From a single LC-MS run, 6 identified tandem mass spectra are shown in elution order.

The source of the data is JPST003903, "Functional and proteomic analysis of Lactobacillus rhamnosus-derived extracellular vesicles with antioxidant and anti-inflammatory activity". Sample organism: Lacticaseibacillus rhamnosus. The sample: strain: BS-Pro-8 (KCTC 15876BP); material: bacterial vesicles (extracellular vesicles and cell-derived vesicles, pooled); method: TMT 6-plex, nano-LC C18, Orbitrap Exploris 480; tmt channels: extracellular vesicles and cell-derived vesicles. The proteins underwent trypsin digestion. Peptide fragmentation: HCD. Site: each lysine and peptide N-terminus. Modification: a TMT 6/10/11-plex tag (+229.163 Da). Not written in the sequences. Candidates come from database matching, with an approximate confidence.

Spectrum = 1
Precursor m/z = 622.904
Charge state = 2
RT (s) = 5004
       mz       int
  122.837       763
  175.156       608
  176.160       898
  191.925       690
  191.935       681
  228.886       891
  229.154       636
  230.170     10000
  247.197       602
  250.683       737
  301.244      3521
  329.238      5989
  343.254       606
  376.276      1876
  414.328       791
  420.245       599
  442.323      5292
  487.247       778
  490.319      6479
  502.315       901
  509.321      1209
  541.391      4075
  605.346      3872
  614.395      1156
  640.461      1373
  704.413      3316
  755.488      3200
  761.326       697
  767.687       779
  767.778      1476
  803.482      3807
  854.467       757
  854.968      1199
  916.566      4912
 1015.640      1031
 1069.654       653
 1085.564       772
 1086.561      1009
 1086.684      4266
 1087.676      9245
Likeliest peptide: VIVVDGGK
Posterior probability: 0.99
Next best: -
PTMs: only the fixed ones | Elemental formula: C51[13C]8H103N11[15N]2O15 | Monoisotopic mass: 1243.7906 Da
Annotation: tag ion = 230.170, a1 = 301.244, b1 = 329.238, y1 = 376.276, a2 = 414.328, b2 = 442.323, y3 = 490.319, b3 = 541.391, y4 = 605.346, parent-NH3^2 = 614.395, b4 = 640.461, y5 = 704.413, b5 = 755.488, y6 = 803.482, y7 = 916.566

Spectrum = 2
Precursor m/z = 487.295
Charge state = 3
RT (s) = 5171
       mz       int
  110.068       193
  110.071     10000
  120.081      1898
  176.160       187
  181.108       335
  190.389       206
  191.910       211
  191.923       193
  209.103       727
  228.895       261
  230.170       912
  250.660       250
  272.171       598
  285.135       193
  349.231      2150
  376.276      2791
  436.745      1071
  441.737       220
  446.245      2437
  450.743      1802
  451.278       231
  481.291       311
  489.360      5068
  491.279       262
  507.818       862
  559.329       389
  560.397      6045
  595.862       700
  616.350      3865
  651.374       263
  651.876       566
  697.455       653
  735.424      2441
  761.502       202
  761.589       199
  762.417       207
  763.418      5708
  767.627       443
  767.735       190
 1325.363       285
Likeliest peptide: TDIGFHALK
Posterior probability: 0.99
Next best: -
PTMs: only the fixed ones | Elemental formula: C62[13C]8H112N14[15N]2O17 | Monoisotopic mass: 1458.8600 Da | Taxon: Lacticaseibacillus rhamnosus
Annotation: imm. H = 110.071, imm. F = 120.081, HA-CO internal = 181.108, HA internal = 209.103, tag ion = 230.170, FH internal = 285.135, y4^2 = 349.231, y1 = 376.276, b6-H2O^2 = 441.737, b2 = 446.245, b6^2 = 450.743, y6^2 = 451.278, parent-H2O^3 = 481.291, y2 = 489.360, y7^2 = 507.818, b3 = 559.329, y3 = 560.397, b4 = 616.350, y4 = 697.455, a5 = 735.424, b5 = 763.418

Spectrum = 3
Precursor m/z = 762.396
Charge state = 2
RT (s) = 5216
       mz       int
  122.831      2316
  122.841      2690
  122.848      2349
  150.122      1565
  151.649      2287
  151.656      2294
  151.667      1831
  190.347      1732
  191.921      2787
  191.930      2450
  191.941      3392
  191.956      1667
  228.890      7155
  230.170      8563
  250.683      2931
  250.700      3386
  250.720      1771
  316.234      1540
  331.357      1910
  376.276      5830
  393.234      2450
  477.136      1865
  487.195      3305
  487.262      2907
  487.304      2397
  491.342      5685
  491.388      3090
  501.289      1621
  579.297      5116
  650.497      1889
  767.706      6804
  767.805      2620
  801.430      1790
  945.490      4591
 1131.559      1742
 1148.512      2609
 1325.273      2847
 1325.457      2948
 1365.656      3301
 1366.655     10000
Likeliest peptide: YADGSYFDK
Posterior probability: 0.95
Next best: -
PTMs: only the fixed ones | Elemental formula: C65[13C]8H104N12[15N]2O21 | Monoisotopic mass: 1522.7710 Da
Annotation: tag ion = 230.170, y1 = 376.276, b1 = 393.234, b3 = 579.297, y4 = 801.430, y6 = 945.490, y8 = 1131.559, b8 = 1148.512

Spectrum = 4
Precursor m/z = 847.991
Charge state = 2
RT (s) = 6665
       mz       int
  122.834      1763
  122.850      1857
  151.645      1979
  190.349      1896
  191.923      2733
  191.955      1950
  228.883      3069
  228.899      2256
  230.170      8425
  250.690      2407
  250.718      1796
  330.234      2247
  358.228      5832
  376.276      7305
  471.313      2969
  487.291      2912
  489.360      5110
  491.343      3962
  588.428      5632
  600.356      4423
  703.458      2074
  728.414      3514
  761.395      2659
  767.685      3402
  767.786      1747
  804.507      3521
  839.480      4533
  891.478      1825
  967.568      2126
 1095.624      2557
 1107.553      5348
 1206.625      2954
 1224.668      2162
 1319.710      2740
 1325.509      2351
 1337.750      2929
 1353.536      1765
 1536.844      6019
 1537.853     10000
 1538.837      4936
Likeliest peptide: QLEQYTDVLK
Posterior probability: 0.99
Next best: -
PTMs: only the fixed ones | Elemental formula: C71[13C]8H129N15[15N]2O23 | Monoisotopic mass: 1693.9656 Da
Annotation: tag ion = 230.170, a1 = 330.234, b1 = 358.228, y1 = 376.276, b2 = 471.313, y2 = 489.360, y3 = 588.428, b3 = 600.356, y4 = 703.458, b4 = 728.414, y5 = 804.507, parent-NH3^2 = 839.480, b5 = 891.478, y6 = 967.568, y7 = 1095.624, b7 = 1107.553, b8 = 1206.625, y8 = 1224.668, b9 = 1319.710, y9 = 1337.750

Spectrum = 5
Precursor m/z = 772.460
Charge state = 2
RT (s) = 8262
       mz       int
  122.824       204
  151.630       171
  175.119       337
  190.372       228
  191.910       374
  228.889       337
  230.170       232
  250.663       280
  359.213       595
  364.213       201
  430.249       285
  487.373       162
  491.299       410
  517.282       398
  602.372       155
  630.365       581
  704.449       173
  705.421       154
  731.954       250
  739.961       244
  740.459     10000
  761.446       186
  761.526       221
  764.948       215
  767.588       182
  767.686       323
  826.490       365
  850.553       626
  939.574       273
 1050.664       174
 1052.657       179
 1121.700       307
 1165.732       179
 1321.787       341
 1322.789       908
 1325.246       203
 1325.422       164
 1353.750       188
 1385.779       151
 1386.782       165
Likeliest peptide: EASLPVLLLGM(ox)R
Posterior probability: 0.99
Next best: -
PTMs: oxidation on M11 | Elemental formula: C66[13C]4H123N16[15N]O19S | Monoisotopic mass: 1542.9006 Da | Taxon: Lacticaseibacillus rhamnosus
Annotation: y1 = 175.119, tag ion = 230.170, b1 = 359.213, b2 = 430.249, b3 = 517.282, a4 = 602.372, b4 = 630.365, parent-CH4SO^2 = 740.459, b6 = 826.490, y8-CH4SO = 850.553, b7 = 939.574, y10-CH4SO = 1050.664, b8 = 1052.657, y11-CH4SO = 1121.700, b9 = 1165.732

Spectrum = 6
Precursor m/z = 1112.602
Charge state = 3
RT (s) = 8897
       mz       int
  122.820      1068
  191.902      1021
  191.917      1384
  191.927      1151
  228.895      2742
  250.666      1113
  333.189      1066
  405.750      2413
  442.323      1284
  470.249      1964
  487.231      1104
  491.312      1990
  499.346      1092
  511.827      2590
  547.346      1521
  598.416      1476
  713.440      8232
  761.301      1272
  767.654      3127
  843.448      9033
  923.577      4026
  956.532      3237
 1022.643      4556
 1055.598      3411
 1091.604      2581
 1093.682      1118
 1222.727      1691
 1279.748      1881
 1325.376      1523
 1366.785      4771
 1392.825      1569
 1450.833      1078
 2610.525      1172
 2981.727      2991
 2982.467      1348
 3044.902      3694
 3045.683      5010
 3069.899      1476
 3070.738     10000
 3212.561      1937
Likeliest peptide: VLGVDPLVAEGIGEEDM(ox)PTIVLPYIHSAR
Posterior probability: 0.99
Next best: -
PTMs: oxidation on M17 | Elemental formula: C147[13C]4H244N35[15N]O46S | Monoisotopic mass: 3334.7686 Da
Annotation: y3 = 333.189, b2 = 442.323, y4 = 470.249, b3 = 499.346, b4 = 598.416, b5 = 713.440, y7 = 843.448, b7 = 923.577, y8 = 956.532, b8 = 1022.643, y9 = 1055.598, b9 = 1093.682, b10 = 1222.727, b11 = 1279.748, y12 = 1366.785, b12 = 1392.825